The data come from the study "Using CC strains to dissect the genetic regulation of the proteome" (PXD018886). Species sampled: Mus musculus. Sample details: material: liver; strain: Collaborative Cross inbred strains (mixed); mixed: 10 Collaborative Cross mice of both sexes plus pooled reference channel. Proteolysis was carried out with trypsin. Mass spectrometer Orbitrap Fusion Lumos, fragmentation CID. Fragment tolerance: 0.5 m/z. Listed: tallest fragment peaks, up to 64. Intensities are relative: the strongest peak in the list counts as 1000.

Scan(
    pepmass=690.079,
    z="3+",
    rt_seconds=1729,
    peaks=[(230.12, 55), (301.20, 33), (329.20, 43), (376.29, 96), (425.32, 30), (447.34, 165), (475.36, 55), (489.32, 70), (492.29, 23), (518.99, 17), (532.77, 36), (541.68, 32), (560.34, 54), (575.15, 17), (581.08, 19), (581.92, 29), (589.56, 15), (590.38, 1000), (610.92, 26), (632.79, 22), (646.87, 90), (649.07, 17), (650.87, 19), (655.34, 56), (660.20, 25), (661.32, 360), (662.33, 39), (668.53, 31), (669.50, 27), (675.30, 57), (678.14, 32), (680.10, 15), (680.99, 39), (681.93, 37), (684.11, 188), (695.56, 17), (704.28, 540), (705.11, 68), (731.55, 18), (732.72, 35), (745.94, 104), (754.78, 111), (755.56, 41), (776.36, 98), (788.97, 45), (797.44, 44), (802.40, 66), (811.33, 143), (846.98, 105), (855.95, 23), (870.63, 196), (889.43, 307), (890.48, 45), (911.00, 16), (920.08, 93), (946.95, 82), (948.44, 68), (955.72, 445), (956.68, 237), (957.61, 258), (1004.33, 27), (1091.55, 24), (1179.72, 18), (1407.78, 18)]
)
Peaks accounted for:
y1 +K(tmt)	376.29
y2 +A	447.34
y3 +L	560.34
y4 +T	661.32
y5 +D	776.36
y6 +L	889.43
y8 +SD	1091.55
y10++ +K(tmt)Q	788.97
y11++ +Y	870.63
b1 +(tmt)-V	329.20
b2 +Y	492.29
b3++ +K(tmt)	425.32
b4++ +Q	489.32
b5++ +S	532.77
b6++ +D	590.38
b7++ +L	646.87
b8 +D	1407.78
b8++	704.28
b9++ +T	754.78
b10++ +L	811.33
b11++ +A	846.98
b9-H2O++	745.94
b10-H2O++	802.40
a1	301.20
prec-H2O+++	684.11
y4 iso1	662.33
y6 iso1	890.48
ID: (tmt)-VYK(tmt)QSDLDTLAK(tmt) [0.99]
Modifications: a TMT 6/10/11-plex tag on the N-terminus, a TMT 6/10/11-plex tag on K3 and a TMT 6/10/11-plex tag on K12
Molecular formula: C85[13C]12H161N18[15N]3O27
Explained intensity: 65%
Cleavages seen: 11 of 11
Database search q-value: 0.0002
Organism: Mus musculus
Precursor neutral mass: 2067.215 Da
Order not fixed by the main ion series: none